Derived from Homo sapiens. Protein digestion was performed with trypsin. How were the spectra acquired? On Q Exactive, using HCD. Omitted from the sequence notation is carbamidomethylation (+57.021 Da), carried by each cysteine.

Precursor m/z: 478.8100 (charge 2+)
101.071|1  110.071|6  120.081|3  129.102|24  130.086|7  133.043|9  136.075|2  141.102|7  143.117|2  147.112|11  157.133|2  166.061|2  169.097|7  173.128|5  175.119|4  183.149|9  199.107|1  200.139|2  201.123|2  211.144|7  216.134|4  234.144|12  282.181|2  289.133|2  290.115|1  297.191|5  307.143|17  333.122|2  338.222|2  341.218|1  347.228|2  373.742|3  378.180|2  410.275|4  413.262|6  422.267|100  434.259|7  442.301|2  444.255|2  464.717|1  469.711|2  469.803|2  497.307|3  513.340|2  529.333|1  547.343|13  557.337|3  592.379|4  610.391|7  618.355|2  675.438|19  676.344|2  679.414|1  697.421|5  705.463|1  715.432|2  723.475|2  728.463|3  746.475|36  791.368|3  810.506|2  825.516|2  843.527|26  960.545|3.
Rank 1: LPAKLSISK
Confidence: near certain
Other candidates: none
Modifications: none | Elemental formula: C44H81N11O12 | Explained intensity: 80% | Bonds covered: 8 of 8 | Taxon: Homo sapiens | Precursor neutral mass: 955.605 Da | Order not shown by the fragments: none
Annotated peaks: 129.102 [y1-H2O] | 130.086 [y1-NH3] | 141.102 [internal-PA-CO] | 147.112 [y1] | 169.097 [internal-PA] | 173.128 [internal-LS-CO] | 183.149 [a2] | 200.139 [internal-AK] | 201.123 [internal-LS] | 211.144 [b2] | 216.134 [y2-H2O] | 234.144 [y2] | 282.181 [b3] | 297.191 [internal-PAK] | 338.222 [y6²⁺] | 347.228 [y3] | 373.742 [y7²⁺] | 410.275 [b4] | 413.262 [y8-H2O²⁺] | 422.267 [y8²⁺] | 434.259 [y4] | 442.301 [internal-KLSI] | 469.803 [precursor-H2O²⁺] | 497.307 [internal-PAKLS] | 529.333 [y5-H2O] | 547.343 [y5] | 592.379 [b6-H2O] | 610.391 [b6] | 675.438 [y6] | 705.463 [b7-H2O] | 723.475 [b7] | 728.463 [y7-H2O] | 746.475 [y7] | 810.506 [b8] | 825.516 [y8-H2O] | 843.527 [y8]